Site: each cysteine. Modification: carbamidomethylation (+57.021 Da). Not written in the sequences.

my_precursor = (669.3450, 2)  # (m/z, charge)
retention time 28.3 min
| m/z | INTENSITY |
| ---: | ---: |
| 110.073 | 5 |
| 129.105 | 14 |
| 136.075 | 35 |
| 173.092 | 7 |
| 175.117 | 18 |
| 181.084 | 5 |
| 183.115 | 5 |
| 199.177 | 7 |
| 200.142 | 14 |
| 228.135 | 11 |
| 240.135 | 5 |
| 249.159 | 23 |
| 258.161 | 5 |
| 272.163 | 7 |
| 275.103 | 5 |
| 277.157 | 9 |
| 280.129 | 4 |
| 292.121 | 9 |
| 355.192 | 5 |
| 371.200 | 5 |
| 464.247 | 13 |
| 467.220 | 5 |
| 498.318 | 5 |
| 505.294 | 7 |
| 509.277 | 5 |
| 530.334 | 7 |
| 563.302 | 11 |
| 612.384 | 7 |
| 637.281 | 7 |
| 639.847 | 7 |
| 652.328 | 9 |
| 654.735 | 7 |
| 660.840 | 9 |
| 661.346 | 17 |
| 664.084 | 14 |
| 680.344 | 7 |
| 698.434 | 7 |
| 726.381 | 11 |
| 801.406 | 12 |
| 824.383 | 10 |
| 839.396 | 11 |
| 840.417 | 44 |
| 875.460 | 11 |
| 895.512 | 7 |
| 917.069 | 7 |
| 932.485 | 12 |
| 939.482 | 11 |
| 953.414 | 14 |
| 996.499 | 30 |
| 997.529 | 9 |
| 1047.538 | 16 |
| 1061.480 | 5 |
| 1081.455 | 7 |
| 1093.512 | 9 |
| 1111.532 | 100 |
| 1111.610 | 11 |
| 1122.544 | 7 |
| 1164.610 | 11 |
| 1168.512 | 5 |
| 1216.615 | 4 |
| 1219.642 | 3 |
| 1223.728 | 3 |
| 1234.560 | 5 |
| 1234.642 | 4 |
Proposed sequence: NINGVNYVSTTR (firm)
Chemical formula: C56H92N18O20
Monoisotopic mass: 1336.6735 Da
Backbone bonds with an ion: 7 of 11
Interpreted peaks: 175.117 y_1, 464.247 y_4, 726.381 y_6, 840.417 y_7, 939.482 y_8, 996.499 y_9, 228.135 b_2, 258.161 y_2-18, 1093.512 y_10-17, 200.142 a_2, 660.840 precursor-17^2+, 136.075 imm Y

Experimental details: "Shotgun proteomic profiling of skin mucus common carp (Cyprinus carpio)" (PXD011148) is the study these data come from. The material is from Cyprinus carpio. Sample details: material: skin mucus; treatment: Ichthyophthirius multifiliis exposure by cohabitation; time: 1 day post-exposure; group: exposed 1 day. Protein digestion was performed with trypsin. Acquired on TripleTOF 5600.